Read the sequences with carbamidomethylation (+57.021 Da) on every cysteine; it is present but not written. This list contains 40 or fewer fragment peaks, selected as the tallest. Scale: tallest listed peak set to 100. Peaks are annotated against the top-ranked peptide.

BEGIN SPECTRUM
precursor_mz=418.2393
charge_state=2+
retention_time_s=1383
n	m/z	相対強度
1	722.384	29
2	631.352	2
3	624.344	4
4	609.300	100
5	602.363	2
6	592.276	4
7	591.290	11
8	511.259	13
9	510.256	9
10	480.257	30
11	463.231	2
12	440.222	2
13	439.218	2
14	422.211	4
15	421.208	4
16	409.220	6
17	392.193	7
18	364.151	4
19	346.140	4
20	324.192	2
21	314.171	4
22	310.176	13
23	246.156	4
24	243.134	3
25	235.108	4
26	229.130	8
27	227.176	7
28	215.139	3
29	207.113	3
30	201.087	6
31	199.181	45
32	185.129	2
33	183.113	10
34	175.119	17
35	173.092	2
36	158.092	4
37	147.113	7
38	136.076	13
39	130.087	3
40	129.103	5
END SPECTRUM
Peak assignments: 175.119 = y1 +R, 246.156 = y2 +A, 409.220 = y3 +Y, 480.257 = y4 +A, 609.300 = y5 +E, 722.384 = y6 +I, 227.176 = b2 +II, 158.092 = y1-NH3, 229.130 = y2-NH3, 392.193 = y3-NH3, 463.231 = y4-NH3, 591.290 = y5-H2O, 592.276 = y5-NH3, 199.181 = a2, 173.092 = internal EA-CO, 201.087 = internal EA, 207.113 = internal AY-CO, 215.139 = internal IE-CO, 235.108 = internal AY, 243.134 = internal IE, 314.171 = internal IEA, 346.140 = internal EAY-H2O, 364.151 = internal EAY, 136.076 = imm(Y)
Peptide: IIEAYAR
Certainty: confident
PTMs: none | Elemental formula: C38H62N10O11 | Calculated mass: 834.4600 Da | Precursor neutral mass: 834.464 Da

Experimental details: The sample derives from Moorella thermoacetica ATCC 39073. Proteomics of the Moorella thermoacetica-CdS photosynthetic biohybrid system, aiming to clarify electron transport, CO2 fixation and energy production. Conditions of this sample: strain: ATCC 39073. Protein cleavage by trypsin. Recorded with HCD fragmentation (instrument: Orbitrap Fusion Lumos).